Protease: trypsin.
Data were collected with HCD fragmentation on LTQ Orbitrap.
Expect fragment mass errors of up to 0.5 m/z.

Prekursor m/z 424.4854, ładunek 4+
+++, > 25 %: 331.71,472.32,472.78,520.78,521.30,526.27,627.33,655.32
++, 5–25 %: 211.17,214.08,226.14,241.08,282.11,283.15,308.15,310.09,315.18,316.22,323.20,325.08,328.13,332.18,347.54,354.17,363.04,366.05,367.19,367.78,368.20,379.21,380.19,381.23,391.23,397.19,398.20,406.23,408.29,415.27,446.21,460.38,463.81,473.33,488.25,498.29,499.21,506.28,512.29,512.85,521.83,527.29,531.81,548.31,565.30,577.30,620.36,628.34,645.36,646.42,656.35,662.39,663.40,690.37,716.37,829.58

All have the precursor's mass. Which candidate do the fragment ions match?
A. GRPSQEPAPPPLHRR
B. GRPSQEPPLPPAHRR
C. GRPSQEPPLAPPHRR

C, peptide GRPSQEPPLAPPHRR.

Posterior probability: 99%
Assigned peaks:
ion	m/z
y_8++	472.32
a_6	627.33
b_6	655.32
b_5	526.27
y_9++	520.78
y_5++	331.71
b_2	214.08
y_6++	367.19
y_5-NH3	645.36
y_5	662.39
a_5	498.29
b_4	398.20
b_4-H2O	380.19
b_5 iso1	527.29
y_6-NH3	716.37
b_6 iso1	656.35
y_5-NH3 iso1	646.42
b_6++	328.13
y_4	565.30
y_5 iso1	663.40
y_4-NH3	548.31